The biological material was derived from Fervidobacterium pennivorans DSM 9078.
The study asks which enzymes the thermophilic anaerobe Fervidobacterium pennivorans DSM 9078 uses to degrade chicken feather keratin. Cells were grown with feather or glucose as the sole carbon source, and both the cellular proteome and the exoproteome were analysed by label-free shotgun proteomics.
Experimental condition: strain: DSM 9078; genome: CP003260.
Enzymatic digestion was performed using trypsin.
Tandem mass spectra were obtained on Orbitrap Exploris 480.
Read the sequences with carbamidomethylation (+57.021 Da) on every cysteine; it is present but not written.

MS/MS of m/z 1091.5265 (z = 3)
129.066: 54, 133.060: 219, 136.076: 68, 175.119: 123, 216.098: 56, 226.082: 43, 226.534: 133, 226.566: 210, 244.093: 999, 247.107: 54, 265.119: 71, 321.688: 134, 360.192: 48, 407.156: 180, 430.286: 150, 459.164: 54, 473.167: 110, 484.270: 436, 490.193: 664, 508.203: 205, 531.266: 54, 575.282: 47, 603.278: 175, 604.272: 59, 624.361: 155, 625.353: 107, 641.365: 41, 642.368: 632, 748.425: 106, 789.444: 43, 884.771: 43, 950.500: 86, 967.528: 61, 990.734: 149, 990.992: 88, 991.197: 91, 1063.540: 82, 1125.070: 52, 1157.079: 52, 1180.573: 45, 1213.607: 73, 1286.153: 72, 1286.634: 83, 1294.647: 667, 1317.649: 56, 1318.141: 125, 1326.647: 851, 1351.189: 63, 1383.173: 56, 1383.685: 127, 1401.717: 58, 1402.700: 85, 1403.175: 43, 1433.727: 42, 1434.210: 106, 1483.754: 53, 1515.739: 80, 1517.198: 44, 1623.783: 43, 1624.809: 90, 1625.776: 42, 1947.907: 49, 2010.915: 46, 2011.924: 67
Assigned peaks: y1 +R (175.12); y3 +RV (430.29); y5 +PD (642.37); y5^2 (321.69); y8 +PID (967.53); y8^2 (484.27); y19^2 (1063.54); y21^2 +NW (1213.61); y23^2 +PE (1326.65); y24^2 +I (1383.17); y25^2 +T (1433.73); b2 +DQ (244.09); b3 +Y (407.16); b4 +T (508.20); y5-H2O (624.36); y8-NH3 (950.50); y23-CH4SO^2 (1294.65); y23-H2O^2 (1317.65); y23-NH3^2 (1318.14); y24-CH4SO^2 (1351.19); y25-CH4SO^2 (1401.72); b2-H2O (226.08); b4-H2O (490.19); b5-H2O (603.28); a2 (216.10); int. YT-H2O (247.11); int. YT (265.12); Y immonium (136.08); y24^2 M+1 (1383.69)
Likeliest peptide: DQYTIPENWSNM[+15.9949]SNPAQVTIPIDPDRVR
Probability: 90%
Next best: none close
Mods: oxidation on M12 | Molecular formula: C141H218N40O48S | Mass error: +0.3 ppm | Matched intensity: 71% | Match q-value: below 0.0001 | Protein: GLUG motif-containing protein (Ferpe_1998, H9UEV3) | Position in protein: 203-230 | Observed mass: 3271.558 Da | Stretches of unproven order: D1-Q2, P6-E7, N8-W9, S10-I20, P21-D23, P24-D25, R26-V27